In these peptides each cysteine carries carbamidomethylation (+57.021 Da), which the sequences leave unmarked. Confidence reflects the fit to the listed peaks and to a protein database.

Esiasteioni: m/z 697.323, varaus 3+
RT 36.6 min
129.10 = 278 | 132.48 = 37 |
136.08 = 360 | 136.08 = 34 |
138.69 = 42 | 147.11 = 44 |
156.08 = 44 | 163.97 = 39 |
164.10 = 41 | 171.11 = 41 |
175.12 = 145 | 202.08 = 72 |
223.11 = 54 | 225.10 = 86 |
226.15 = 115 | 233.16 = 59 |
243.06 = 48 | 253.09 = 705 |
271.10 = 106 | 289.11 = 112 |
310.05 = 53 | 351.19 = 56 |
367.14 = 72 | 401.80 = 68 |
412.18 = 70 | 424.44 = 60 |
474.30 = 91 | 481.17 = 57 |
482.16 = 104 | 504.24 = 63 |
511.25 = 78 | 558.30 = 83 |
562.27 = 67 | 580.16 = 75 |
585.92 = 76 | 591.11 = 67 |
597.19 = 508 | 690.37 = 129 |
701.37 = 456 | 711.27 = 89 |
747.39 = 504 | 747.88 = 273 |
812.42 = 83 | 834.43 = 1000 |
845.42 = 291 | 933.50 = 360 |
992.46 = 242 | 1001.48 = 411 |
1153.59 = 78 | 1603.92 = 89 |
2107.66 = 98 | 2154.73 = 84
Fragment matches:
Y immonium 136.08
y1 175.12
a2 225.10
int(PK) 226.15
b2 253.09
b3 367.14
y4 474.30
b4 482.16
b5-NH3 580.16
b5 597.19
y6 690.37
y7 747.39
y8 834.43
y9 933.50
y11 1153.59
Candidate sequences: {"DHNDDPKDGYVSGSEISVR": "90%"}
Modifications: none | Calculated monoisotopic mass: 2088.9348 Da | Backbone bonds with an ion: 11 of 18 | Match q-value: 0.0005

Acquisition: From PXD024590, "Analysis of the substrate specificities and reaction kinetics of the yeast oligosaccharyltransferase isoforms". The sample material stems from Saccharomyces cerevisiae. Sample conditions: strain: BY4742 derivative; material: purified oligosaccharyltransferase complex; genotype: OST3 complex only (ost6 deletion, OST3 overexpression, OST4-1D4 tag); extract: tryptic peptides, EndoH deglycosylated. The proteins were cleaved with trypsin. Recorded with HCD fragmentation (instrument: Q Exactive).